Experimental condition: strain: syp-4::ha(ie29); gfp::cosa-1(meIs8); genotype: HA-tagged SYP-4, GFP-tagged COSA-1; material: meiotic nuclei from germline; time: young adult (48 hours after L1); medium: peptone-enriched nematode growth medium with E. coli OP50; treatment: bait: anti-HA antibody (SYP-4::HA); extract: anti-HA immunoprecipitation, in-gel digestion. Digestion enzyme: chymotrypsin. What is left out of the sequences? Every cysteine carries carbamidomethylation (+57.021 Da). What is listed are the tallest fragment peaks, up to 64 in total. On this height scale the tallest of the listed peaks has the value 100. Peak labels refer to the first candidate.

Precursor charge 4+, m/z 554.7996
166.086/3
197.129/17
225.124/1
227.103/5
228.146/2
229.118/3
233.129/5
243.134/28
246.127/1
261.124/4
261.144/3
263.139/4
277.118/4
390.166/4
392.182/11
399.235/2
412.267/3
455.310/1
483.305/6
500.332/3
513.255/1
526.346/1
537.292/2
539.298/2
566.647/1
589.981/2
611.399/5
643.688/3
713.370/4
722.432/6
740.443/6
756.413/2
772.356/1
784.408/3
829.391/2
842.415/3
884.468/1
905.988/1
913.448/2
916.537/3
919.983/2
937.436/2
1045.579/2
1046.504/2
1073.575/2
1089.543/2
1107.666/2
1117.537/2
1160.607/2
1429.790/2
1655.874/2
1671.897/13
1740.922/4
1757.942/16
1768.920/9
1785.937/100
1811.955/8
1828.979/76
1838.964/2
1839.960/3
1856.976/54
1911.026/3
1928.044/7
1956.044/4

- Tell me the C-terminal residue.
  Leucine or isoleucine, symbol L/I.

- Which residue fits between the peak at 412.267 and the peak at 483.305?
  A gap of 71.038 fits alanine (A), residue mass 71.037.

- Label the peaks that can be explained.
  228.15 -> b2 | 229.12 -> internal-VE | 243.13 -> y2-H2O | 261.14 -> y2 | 277.12 -> internal-FE | 399.24 -> b8++ | 412.27 -> b4 | 455.31 -> a5 | 483.31 -> b5 | 537.29 -> b10++ | 611.40 -> b6 | 722.43 -> b7-H2O | 740.44 -> b7 | 884.47 -> b17-H2O++ | 919.98 -> b18-H2O++ | 1045.58 -> a10 | 1073.58 -> b10 | 1160.61 -> b11 | 1429.79 -> b13 | 1671.90 -> b16 | 1757.94 -> a17 | 1768.92 -> b17-NH3 | 1785.94 -> b17 | 1828.98 -> a18 | 1838.96 -> b18-H2O | 1839.96 -> b18-NH3 | 1856.98 -> b18 | 1928.04 -> a19 | 1956.04 -> b19

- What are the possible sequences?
  ARAIAKEGFESIRQGGNAVEI (99%)

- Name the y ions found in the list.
  y2.

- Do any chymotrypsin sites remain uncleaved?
  Missed cleavage count: 1; located after F9.

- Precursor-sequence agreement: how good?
  The expected m/z is 554.8000, making the error -0.7 ppm.

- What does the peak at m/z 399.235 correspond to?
  Identity of m/z 399.235: b8++ - the first 8 residues (ARAIAKEG), charge 2+.